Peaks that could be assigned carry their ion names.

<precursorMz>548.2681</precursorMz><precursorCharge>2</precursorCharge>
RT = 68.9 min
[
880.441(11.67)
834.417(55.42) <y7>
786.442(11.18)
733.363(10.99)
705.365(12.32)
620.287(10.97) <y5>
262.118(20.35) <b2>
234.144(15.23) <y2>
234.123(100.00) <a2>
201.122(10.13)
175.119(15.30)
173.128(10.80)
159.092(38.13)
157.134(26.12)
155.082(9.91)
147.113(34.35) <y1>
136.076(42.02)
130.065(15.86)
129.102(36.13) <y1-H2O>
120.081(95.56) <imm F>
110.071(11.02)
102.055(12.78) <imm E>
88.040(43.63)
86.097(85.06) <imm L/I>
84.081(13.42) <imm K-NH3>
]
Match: NFTLEEQSK
Confidence: high
Also possible: none close
PTMs: none | Elemental formula: C47H74N12O18 | Calculated mass: 1094.5244 Da | Cleavages seen: 4 of 8 | Residues the ladder does not order: N1-F2, T3-L4, E5-Q7

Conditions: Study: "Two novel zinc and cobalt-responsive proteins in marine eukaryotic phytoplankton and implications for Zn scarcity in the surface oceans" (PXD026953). Recorded for this sample: organism: Thalassiosira pseudonana; strain: CCMP1335; material: whole cells; treatment: zinc added (no cobalt); time: log phase; medium: EDTA-buffered trace metal seawater medium. The enzyme used for digestion was trypsin. Note that the instrument was Q Exactive.